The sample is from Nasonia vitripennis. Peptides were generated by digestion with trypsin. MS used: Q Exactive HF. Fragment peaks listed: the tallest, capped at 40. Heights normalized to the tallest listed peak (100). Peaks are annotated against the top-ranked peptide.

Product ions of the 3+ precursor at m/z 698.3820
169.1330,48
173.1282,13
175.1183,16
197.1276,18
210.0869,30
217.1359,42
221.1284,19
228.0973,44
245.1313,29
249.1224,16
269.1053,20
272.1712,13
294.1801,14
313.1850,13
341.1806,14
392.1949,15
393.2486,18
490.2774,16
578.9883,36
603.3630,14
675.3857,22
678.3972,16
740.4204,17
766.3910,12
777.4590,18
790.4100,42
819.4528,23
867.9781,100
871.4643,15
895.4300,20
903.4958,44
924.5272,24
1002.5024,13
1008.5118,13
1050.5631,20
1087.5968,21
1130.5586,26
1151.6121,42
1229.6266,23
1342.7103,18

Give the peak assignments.
175.1183 → y1
272.1712 → y2
490.2774 → y4
603.3630 → y5
740.4204 → y6
871.4643 → y7
1002.5024 → y8
1130.5586 → y9
1229.6266 → y10
1342.7103 → y11
819.4528 → y14 2+
867.9781 → y15 2+
924.5272 → y16 2+
228.0973 → b3-H2O
341.1806 → b4-H2O
294.1801 → int. PPV
393.2486 → int. PPVV

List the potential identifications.
GTSLPPVVLVQMMHLAFPR
How sure: confident
Other contenders: n/a
Probable second peptide in the scan: MHLVDVAELYFVDFLKR, 3+, precursor 699.04. Ions: b2 269.1053, y5 678.3972, b7 766.3910, y6 777.4590, b8 895.4300, b9 1008.5118, y8 1087.5968